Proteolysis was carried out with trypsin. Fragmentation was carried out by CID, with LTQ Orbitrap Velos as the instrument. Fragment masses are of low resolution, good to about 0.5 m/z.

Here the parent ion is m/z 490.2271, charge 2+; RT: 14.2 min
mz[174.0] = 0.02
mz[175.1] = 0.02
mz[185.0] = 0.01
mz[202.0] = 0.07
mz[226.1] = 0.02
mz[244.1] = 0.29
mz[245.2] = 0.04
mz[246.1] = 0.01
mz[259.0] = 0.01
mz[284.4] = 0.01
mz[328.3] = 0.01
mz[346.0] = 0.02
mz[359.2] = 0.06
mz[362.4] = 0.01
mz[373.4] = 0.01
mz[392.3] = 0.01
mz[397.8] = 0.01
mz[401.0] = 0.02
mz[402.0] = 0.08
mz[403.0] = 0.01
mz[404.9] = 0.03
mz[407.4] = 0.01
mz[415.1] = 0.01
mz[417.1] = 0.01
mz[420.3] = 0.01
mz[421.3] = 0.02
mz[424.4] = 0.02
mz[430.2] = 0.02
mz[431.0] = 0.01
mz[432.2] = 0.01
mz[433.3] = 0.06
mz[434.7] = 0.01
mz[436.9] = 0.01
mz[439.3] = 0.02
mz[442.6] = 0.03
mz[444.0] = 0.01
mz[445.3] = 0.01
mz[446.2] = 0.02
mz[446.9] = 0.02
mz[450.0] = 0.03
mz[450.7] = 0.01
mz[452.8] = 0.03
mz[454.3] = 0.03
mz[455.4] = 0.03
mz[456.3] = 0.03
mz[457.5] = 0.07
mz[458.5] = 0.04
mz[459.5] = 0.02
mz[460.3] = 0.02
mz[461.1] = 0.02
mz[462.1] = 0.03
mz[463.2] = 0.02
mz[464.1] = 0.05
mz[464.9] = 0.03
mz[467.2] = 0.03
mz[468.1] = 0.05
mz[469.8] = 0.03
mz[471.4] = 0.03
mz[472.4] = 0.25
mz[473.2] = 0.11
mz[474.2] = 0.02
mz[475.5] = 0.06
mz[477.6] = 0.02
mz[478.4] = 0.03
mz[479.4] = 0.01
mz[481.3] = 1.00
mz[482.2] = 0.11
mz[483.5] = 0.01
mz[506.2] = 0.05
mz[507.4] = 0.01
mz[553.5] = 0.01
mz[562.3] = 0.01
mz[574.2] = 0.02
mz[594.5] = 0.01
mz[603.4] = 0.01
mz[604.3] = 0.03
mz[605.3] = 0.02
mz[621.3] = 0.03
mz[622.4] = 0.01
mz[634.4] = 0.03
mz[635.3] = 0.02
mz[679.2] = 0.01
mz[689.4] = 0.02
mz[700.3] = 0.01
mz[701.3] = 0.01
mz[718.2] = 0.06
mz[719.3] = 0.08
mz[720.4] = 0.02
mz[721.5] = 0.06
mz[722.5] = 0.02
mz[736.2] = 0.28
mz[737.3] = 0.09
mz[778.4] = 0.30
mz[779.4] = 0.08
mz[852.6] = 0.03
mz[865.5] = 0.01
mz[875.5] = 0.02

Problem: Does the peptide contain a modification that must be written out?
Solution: No, none.

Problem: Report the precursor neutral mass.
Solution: By the relation M = (m/z − 1.00728) × 2, M is 978.440 Da.

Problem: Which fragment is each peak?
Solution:
y2 244.1
y3 359.2
y4 506.2
y5 634.4
y7 778.4
b2 202.0
b5 474.2
b6 621.3
b7 736.2
b6-17 604.3
b7-18 718.2
b7-17 719.3
precursor-18^2 481.3
y4 M+1 507.4
b6 M+1 622.4
b7-17 M+1 720.4
b7 M+1 737.3
y7 M+1 779.4

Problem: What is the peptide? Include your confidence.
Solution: {"NSGSQFDPK": "confident"}

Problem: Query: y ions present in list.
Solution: y2, y3, y4, y5 and y7.